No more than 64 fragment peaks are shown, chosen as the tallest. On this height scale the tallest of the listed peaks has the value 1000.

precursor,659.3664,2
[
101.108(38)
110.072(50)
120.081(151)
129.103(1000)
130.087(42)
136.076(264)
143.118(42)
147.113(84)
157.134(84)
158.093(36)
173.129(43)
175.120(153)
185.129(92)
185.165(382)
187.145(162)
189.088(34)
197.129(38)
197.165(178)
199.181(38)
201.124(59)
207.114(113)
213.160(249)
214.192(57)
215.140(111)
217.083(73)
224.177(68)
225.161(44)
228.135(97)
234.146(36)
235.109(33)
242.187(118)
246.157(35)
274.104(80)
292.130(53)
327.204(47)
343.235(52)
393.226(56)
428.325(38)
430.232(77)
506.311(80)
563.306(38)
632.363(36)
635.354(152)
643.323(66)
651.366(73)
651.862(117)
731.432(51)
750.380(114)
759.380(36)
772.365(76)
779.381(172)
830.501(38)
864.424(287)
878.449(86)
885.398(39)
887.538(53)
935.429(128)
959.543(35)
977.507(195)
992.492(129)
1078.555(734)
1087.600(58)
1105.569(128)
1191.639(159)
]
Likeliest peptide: IVINVSESELSK (99%)
Theoretical neutral mass: 1316.7187 Da
Mass error: -0.4 ppm
Share of listed intensity explained: 32%
Bond coverage: 7 of 11
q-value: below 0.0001
Neutral mass: 1316.718 Da
Residues the ladder does not order: I1-V2, S6-E7, S8-L10
Peak labels: y1 = 147.11, y2 = 234.15, y5 = 563.31, y7 = 779.38, y8 = 878.45, y9 = 992.49, y10 = 1105.57, b2 = 213.16, y1-H2O = 129.10, y1-NH3 = 130.09, a2 = 185.17, Imm-K = 101.11

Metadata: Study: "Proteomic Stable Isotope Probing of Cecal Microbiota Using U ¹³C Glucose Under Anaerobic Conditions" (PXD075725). The sample: organism: mouse cecal microbiota; treatment: 100% U-13C glucose labelling; medium: deoxygenated M9 medium with 0.3 g/L sodium thioglycolate; setting: anaerobic incubation. Proteins were cut into peptides with trypsin. How were the spectra acquired? On Orbitrap Fusion Lumos, using HCD.